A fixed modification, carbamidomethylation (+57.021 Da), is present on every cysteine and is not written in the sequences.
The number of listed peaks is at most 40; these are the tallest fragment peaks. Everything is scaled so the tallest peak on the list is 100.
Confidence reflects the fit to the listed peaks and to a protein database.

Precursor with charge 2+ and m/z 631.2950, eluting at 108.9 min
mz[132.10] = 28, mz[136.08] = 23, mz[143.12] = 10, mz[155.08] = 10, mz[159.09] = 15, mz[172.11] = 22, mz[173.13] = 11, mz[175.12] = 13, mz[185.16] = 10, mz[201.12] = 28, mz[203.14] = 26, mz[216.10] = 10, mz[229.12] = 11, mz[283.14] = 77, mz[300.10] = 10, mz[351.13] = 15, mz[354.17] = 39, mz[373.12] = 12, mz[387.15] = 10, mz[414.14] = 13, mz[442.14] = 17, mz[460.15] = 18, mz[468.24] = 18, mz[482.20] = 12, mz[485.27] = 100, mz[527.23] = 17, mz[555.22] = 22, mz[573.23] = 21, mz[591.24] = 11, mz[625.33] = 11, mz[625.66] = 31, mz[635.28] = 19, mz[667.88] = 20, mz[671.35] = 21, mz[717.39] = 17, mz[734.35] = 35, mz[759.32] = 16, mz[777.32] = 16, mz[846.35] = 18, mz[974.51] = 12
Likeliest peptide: ETCSLWPGQAL
ID confidence: 90%
Modifications: only the fixed ones
Monoisotopic mass: 1260.5809 Da
Mass error: -4.3 ppm
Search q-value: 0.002
From protein: Spermidine synthase (Srm, A0A8C2M5T6)
Protein's organism: Cricetulus griseus
Stretches of unproven order: E1-L5, P7-Q9
Explained peaks:
132.10 y(1)
159.09 W immonium
203.14 y(2)
283.14 int PGQ
354.17 int PGQA
373.12 b(3)-18
460.15 b(4)-18
468.24 y(5)-17
485.27 y(5)
573.23 b(5)-18
591.24 b(5)
671.35 y(6)
759.32 b(6)-18
777.32 b(6)

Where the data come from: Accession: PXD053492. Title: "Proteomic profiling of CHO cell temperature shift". The specimen is from Cricetulus griseus. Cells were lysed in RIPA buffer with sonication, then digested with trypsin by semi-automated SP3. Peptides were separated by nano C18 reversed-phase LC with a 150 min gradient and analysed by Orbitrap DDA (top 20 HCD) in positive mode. The sample: strain: CHO-K1 (monoclonal antibody producing); material: cells; medium: SFM-II; treatment: temperature shift to 31 °C. Digestion enzyme: trypsin. Spectra were acquired by HCD fragmentation; the instrument was Orbitrap Eclipse.